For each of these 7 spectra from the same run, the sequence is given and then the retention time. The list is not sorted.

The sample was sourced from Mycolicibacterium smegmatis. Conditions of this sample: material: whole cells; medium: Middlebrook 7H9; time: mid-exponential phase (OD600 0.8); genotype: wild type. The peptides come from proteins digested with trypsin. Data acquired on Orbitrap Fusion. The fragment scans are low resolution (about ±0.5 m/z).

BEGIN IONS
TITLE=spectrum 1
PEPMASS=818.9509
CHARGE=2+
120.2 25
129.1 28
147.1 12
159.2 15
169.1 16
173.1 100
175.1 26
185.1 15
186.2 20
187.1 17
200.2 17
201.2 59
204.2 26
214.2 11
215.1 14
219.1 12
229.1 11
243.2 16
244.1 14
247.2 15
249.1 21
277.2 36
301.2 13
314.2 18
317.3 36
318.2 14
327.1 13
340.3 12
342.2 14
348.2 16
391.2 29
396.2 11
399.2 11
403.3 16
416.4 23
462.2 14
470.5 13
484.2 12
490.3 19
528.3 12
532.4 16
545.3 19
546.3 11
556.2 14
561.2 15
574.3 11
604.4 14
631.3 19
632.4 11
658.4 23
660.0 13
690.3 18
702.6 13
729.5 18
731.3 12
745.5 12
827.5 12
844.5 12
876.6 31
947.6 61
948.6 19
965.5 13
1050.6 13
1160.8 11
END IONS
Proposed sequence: TVFENVAFALEVIGK, 0.99
Fragment ions: 120.2 [Imm-F]; 129.1 [y1-H2O]; 147.1 [y1]; 173.1 [a2]; 186.2 [y2-H2O]; 201.2 [b2]; 204.2 [y2]; 317.3 [y3]; 348.2 [b3]; 416.4 [y4]; 528.3 [y5-NH3]; 545.3 [y5]; 574.3 [b5-NH3]; 658.4 [y6]; 690.3 [b6]; 729.5 [y7]; 876.6 [y8]; 947.6 [y9]; 948.6 [y9 M+1]; 1160.8 [y11]
tR = 107.4 min

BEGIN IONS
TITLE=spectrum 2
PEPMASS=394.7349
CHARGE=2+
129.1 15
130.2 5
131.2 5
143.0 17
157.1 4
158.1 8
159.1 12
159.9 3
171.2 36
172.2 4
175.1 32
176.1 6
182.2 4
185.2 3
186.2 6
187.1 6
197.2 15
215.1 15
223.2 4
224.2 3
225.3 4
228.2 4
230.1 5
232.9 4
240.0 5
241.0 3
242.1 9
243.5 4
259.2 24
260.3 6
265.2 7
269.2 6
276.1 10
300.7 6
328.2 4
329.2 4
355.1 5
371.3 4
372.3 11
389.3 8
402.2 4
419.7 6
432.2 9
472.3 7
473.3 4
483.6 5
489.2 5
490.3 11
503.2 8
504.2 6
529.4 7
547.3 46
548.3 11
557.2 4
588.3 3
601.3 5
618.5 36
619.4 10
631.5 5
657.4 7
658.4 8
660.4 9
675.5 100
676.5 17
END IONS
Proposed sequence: LGAGTLTR, 0.99
Fragment ions: 143.0 [a2]; 157.1 [y1-H2O]; 158.1 [y1-NH3]; 171.2 [b2]; 175.1 [y1]; 242.1 [b3]; 259.2 [y2-NH3]; 276.1 [y2]; 371.3 [y3-H2O]; 372.3 [y3-NH3 or a5]; 389.3 [y3]; 472.3 [y4-H2O]; 490.3 [y4]; 529.4 [y5-H2O]; 547.3 [y5]; 548.3 [y5 M+1]; 601.3 [y6-NH3]; 618.5 [y6]; 619.4 [y6 M+1]; 657.4 [y7-H2O]; 658.4 [y7-NH3]; 675.5 [y7]; 676.5 [y7 M+1]
tR = 26.7 min

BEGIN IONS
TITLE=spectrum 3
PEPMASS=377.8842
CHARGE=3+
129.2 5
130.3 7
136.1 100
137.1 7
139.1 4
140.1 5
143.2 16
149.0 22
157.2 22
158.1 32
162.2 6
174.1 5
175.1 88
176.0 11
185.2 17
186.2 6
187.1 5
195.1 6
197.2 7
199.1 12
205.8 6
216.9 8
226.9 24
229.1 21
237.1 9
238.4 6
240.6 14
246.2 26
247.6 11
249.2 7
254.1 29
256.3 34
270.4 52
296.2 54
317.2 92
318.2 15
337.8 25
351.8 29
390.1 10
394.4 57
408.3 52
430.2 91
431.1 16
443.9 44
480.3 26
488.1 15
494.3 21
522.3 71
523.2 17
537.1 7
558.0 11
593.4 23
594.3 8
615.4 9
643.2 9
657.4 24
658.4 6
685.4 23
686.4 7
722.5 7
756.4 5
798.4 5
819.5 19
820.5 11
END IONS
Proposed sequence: RRPEYLAAR, 0.99
Fragment ions: 129.2 [a1]; 136.1 [Imm-Y]; 157.2 [y1-H2O or b2^2]; 158.1 [y1-NH3]; 175.1 [y1]; 205.8 [b3^2]; 246.2 [y2]; 270.4 [b4^2]; 296.2 [b2-NH3 or b7^3]; 317.2 [y3]; 351.8 [b5^2]; 408.3 [b6^2]; 430.2 [y4]; 431.1 [y4 M+1]; 443.9 [b7^2]; 593.4 [y5]; 594.3 [y5 M+1]; 685.4 [b5-NH3]; 686.4 [b5-NH3 M+1]; 722.5 [y6]; 798.4 [b6-NH3]; 819.5 [y7]; 820.5 [y7 M+1]
tR = 21.6 min

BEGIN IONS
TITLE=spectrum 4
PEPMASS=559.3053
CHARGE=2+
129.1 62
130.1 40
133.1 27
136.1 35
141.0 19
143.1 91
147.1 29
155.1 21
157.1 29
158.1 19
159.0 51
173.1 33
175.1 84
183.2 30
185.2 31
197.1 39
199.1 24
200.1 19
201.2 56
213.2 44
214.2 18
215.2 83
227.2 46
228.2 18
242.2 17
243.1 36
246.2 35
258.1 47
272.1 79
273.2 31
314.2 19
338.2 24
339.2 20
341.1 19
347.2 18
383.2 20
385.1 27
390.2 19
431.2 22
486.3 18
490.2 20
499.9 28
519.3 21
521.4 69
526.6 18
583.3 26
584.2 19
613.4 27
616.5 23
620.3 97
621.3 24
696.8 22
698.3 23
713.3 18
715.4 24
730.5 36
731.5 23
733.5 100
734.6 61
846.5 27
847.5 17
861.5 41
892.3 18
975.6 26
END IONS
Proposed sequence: AAEILVQMSR, 0.99
Fragment ions: 143.1 [b2]; 157.1 [y1-H2O]; 175.1 [y1]; 272.1 [b3]; 385.1 [b4]; 521.4 [y4]; 620.3 [y5]; 621.3 [y5 M+1]; 715.4 [y6-H2O]; 733.5 [y6]; 734.6 [y6 M+1]; 846.5 [y7]; 847.5 [y7 M+1]; 975.6 [y8]
tR = 49.8 min

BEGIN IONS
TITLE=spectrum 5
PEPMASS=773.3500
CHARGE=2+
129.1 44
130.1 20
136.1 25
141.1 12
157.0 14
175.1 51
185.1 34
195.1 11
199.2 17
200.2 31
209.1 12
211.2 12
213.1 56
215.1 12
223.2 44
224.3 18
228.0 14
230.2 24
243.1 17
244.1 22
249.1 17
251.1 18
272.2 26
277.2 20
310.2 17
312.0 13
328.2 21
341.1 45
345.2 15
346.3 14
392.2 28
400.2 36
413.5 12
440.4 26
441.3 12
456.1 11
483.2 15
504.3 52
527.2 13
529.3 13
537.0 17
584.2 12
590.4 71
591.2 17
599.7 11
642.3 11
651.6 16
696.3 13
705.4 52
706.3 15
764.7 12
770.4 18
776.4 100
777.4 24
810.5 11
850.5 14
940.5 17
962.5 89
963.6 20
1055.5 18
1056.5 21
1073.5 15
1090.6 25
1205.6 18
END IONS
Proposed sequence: GADPDQWADSTLNR, 0.99
Fragment ions: 129.1 [b2]; 175.1 [y1]; 244.1 [b3]; 341.1 [b4]; 456.1 [b5]; 584.2 [b6]; 590.4 [y5]; 591.2 [y5 M+1]; 705.4 [y6]; 706.3 [y6 M+1]; 770.4 [b7]; 776.4 [y7]; 777.4 [y7 M+1]; 962.5 [y8]; 963.6 [y8 M+1]; 1073.5 [y9-NH3]; 1090.6 [y9]; 1205.6 [y10]
tR = 54.2 min

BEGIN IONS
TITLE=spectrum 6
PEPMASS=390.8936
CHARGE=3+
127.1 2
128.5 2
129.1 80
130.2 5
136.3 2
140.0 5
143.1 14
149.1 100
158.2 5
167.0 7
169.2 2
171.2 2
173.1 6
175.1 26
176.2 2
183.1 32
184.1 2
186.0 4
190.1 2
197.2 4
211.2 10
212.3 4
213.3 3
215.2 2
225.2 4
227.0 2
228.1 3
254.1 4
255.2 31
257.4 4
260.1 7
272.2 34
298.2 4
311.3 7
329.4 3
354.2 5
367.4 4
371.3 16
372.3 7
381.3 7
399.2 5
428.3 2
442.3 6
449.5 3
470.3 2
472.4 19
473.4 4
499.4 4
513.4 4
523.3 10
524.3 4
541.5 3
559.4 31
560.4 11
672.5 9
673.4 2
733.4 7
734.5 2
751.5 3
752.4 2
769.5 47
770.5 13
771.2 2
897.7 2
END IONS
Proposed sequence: AAMKPISTVPR, 0.99
Fragment ions: 143.1 [b2]; 158.2 [y1-NH3]; 175.1 [y1]; 255.2 [y2-NH3]; 272.2 [y2]; 371.3 [y3]; 449.5 [y8^2]; 472.4 [y4]; 473.4 [y4 M+1]; 499.4 [b5]; 559.4 [y5]; 560.4 [y5 M+1]; 672.5 [y6]; 673.4 [y6 M+1]; 751.5 [y7-H2O]; 769.5 [y7]; 770.5 [y7 M+1]; 897.7 [y8]
tR = 27.0 min

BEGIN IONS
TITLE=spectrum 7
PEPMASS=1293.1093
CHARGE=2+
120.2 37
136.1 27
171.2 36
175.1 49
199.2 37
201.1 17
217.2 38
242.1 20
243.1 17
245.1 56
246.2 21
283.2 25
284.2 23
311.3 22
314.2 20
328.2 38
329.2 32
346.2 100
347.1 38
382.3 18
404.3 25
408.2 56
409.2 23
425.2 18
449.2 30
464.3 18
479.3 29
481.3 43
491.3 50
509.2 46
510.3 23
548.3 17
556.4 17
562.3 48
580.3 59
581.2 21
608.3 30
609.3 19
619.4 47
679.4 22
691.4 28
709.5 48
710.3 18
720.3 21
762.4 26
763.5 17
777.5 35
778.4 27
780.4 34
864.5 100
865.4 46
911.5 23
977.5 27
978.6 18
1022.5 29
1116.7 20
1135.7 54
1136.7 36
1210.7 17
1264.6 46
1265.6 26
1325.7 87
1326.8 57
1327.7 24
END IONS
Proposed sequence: TPFYAEAGGQIADEGTISGTGASGTAR, 0.99
Fragment ions: 120.2 [Imm-F]; 136.1 [Imm-Y]; 171.2 [a2]; 175.1 [y1]; 199.2 [b2]; 246.2 [y2]; 328.2 [b3-H2O]; 346.2 [b3]; 404.3 [y4]; 481.3 [a4]; 491.3 [y5]; 509.2 [b4]; 562.3 [y6 or b5-H2O]; 580.3 [b5]; 581.2 [b5 M+1]; 619.4 [y7]; 691.4 [b6-H2O]; 709.5 [b6]; 710.3 [b6 M+1]; 720.3 [y8]; 762.4 [b7-H2O]; 777.5 [y9]; 780.4 [b7]; 864.5 [y10]; 865.4 [y10 M+1]; 977.5 [y11]; 978.6 [y11 M+1]; 1022.5 [b10]; 1135.7 [y13]; 1136.7 [y13 M+1]; 1264.6 [y14]; 1265.6 [y14 M+1]
tR = 67.3 min